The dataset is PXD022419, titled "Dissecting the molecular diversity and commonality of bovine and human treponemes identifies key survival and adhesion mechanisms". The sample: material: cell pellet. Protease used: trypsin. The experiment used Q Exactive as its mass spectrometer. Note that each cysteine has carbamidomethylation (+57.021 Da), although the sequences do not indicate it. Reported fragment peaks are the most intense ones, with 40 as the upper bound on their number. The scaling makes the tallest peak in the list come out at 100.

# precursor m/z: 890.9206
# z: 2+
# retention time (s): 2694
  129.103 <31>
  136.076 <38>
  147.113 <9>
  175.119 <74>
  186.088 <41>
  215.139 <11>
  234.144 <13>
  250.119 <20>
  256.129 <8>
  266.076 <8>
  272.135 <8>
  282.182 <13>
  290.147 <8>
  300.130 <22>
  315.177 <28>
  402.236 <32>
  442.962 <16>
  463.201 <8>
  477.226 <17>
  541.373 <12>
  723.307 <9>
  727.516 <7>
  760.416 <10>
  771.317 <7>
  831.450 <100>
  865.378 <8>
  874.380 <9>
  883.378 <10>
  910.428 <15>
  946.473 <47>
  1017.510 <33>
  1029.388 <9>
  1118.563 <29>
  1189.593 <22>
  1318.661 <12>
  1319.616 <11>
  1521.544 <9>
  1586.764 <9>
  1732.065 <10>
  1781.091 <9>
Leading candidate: NANYEATAN(+0.98)AGLIAACR
ID confidence: very high
Mods: deamidation on N9 | Matched intensity: 58% | Bond coverage: 11 of 16 | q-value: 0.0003 | Protein match: ABC transporter, solute-binding protein (FUT82_03720, A0A0B7H298) | Residues: 118-134 | Precursor neutral mass: 1779.827 Da | Order not shown by the fragments: N1-A2, G11-I13, A14-C16
Fragment ions: imm(Y) 136.08; y_1 175.12; b_2 186.09; a_3 272.14; b_3 300.13; b_4 463.20; y_4 477.23; y_7 760.42; y_8 831.45; y_9 946.47; y_10 1017.51; y_11 1118.56; y_12 1189.59; y_13 1318.66